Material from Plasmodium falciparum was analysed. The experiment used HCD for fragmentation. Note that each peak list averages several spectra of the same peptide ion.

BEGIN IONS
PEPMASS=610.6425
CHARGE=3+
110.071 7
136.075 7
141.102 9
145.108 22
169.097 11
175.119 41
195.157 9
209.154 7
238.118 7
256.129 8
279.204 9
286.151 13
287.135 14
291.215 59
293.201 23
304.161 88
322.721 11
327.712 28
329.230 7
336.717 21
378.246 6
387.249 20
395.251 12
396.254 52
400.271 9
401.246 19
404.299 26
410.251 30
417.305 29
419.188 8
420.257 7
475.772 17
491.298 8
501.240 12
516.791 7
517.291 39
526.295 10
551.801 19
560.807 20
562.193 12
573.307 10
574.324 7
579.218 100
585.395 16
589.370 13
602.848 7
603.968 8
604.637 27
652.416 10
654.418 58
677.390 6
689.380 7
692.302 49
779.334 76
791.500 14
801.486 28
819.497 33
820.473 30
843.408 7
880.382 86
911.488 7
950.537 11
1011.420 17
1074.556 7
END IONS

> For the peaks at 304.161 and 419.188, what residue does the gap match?
The observed gap, 115.027, agrees with the residue mass of aspartate (D), 115.027.

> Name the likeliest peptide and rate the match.
[iTRAQ4plex]-K[iTRAQ4plex]PASFMTSIC[Carbamidomethyl]DER
Confidence in the match: 0.99
Not ruled out: none found

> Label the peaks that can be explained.
141.102 [int PA-CO], 145.108 [intact tag], 169.097 [int PA], 175.119 [y1], 209.154 [b1 2+], 238.118 [int PAS-H2O], 256.129 [int PAS], 286.151 [y2-H2O], 287.135 [y2-NH3], 293.201 [b3 2+], 304.161 [y2], 327.712 [b4-H2O 2+], 336.717 [b4 2+], 401.246 [b5-H2O 2+], 410.251 [b5 2+], 417.305 [b1], 419.188 [y3], 475.772 [b6 2+], 517.291 [b7-H2O 2+], 526.295 [b7 2+], 560.807 [b8-H2O 2+], 562.193 [y4-NH3], 579.218 [y4], 585.395 [b3], 604.637 [precursor-H2O 3+], 654.418 [b4-H2O], 692.302 [y5], 779.334 [y6], 791.500 [a5], 801.486 [b5-H2O], 819.497 [b5], 880.382 [y7], 950.537 [b6], 1011.420 [y8]

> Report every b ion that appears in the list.
b1, b3, b4, b5, b6 and b7.

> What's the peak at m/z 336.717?
The peak at m/z 336.717 is b4 2+: the first 4 residues (KPAS), charge 2+.